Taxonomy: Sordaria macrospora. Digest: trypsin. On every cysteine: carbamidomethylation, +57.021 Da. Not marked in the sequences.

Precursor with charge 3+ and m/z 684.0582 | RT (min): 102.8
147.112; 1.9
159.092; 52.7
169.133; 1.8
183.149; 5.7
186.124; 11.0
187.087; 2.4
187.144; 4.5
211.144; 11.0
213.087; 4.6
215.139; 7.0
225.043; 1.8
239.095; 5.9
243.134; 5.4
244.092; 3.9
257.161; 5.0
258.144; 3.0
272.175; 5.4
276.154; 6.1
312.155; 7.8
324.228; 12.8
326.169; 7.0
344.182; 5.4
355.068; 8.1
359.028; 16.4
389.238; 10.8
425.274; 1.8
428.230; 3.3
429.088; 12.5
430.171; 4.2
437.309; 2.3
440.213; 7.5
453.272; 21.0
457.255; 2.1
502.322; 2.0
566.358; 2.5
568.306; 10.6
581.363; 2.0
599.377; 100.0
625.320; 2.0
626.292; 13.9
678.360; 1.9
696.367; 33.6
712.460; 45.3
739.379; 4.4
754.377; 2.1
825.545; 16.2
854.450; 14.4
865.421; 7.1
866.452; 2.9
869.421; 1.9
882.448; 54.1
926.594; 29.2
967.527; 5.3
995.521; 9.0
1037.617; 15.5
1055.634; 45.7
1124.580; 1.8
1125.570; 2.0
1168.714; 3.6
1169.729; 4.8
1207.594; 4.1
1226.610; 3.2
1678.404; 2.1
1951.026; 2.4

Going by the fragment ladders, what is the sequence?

The uncharged mass of the precursor at m/z 684.0582 (3+) is 2049.153 Da.

The y ladder begins at 19.018 (water plus a proton) and is read from the C-terminus:
y1 147.112: +128.094 = K
y2 276.154: +129.042 = E
y3 389.238: +113.084 = L/I
y4 502.322: +113.084 = L/I
y5 599.377: +97.055 = P
y6 712.460: +113.083 = L/I
y7 825.545: +113.085 = L/I
y8 926.594: +101.049 = T
y9 1055.634: +129.040 = E
y10 1168.714: +113.080 = L/I
From: last y ion; to: whole peptide (MH+); difference: 881.45 = a stretch of undetermined residues

Here is the b series, read from the N-terminus and starting from a proton (1.007):
b ion 257.161: +256.154 = a gap that fits K + Q (order open)
b ion 568.306: +311.145 = a stretch of undetermined residues
b ion 696.367: +128.061 = Q
b ion 882.448: +186.081 = W
b ion 995.521: +113.073 = L/I
b ion 1124.580: +129.059 = E

Sequence with mass gaps: (256.154 Da)(311.145 Da)QWLETLLPLLEK. Mass does not tell L from I, so L stands for either.

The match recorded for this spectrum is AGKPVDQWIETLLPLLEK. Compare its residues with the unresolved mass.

256.154 = AGK (calculated 256.154)
311.145 = PVD (calculated 311.148)
Its calculated mass is 2049.151 Da, and the precursor gives 2049.153.

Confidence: very high
Annotated peaks: y1 = 147.11, y2 = 276.15, y3 = 389.24, y4 = 502.32, y5 = 599.38, y6 = 712.46, y7 = 825.55, y8 = 926.59, y9 = 1055.63, y10 = 1168.71, b3 = 257.16, b6 = 568.31, b7 = 696.37, b8 = 882.45, b9 = 995.52, b10 = 1124.58, y2-18 = 258.14, y5-18 = 581.36, y9-18 = 1037.62, b7-18 = 678.36, b8-17 = 865.42, b11-18 = 1207.59, a8 = 854.45, internal-LP-28 = 183.15, internal-GK = 186.12, internal-TL-28 = 187.14, internal-LP = 211.14, internal-TL = 215.14, internal-IE = 243.13, internal-DQ = 244.09, internal-PVD = 312.16, internal-LLP = 324.23, internal-IET-18 = 326.17, internal-IET = 344.18, internal-TLLP = 425.27, internal-QWI = 428.23, internal-DQW = 430.17, internal-LLPL = 437.31, internal-PVDQ = 440.21, internal-PLLE = 453.27, internal-PVDQW = 626.29, internal-PVDQWI = 739.38, immonium W = 159.09